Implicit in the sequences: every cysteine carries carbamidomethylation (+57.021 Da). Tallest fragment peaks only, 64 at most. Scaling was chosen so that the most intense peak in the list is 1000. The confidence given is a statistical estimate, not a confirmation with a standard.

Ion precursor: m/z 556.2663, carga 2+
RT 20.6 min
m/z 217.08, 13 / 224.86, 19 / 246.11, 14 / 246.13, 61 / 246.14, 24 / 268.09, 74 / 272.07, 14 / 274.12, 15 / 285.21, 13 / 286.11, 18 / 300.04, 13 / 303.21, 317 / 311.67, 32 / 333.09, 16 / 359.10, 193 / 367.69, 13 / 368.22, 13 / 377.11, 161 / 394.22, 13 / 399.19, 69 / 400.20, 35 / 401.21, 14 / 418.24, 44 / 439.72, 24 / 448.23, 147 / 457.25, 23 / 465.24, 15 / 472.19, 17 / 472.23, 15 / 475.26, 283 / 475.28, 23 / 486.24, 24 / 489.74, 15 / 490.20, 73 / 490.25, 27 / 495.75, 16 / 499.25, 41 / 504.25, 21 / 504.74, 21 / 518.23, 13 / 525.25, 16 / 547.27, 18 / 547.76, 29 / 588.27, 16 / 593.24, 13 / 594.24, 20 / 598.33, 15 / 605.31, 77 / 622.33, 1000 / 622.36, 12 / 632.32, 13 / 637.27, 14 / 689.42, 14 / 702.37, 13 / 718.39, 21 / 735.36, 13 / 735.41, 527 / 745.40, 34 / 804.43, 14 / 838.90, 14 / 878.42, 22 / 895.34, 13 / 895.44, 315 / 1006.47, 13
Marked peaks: 303.21 y2 | 418.24 y3 | 475.26 y4 | 622.33 y5 | 311.67 y5(2+) | 735.41 y6 | 368.22 y6(2+) | 895.44 y7 | 448.23 y7(2+) | 217.08 b2 | 377.11 b3 | 490.20 b4 | 637.27 b5 | 285.21 y2-H2O | 401.21 y3-NH3 | 457.25 y4-H2O | 605.31 y5-NH3 | 718.39 y6-NH3 | 878.42 y7-NH3 | 439.72 y7-NH3(2+) | 489.74 y8-H2O(2+) | 359.10 b3-H2O | 472.19 b4-H2O | 547.27 parent-H2O(2+) | 547.76 parent-NH3(2+) | 246.13 CI-CO internal | 274.12 CI internal
Ranking:
#1 DTCIFGDKR - 99%
Precursor mass error: +4.7 ppm | Backbone bonds with an ion: 6 of 8 | Order not shown by the fragments: D1-T2, K8-R9

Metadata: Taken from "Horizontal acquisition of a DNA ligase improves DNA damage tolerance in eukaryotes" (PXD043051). Organism of origin: Adineta vaga. Sample details: material: whole animal soluble protein extract. The peptides come from proteins digested with trypsin. Which instrument? timsTOF Pro.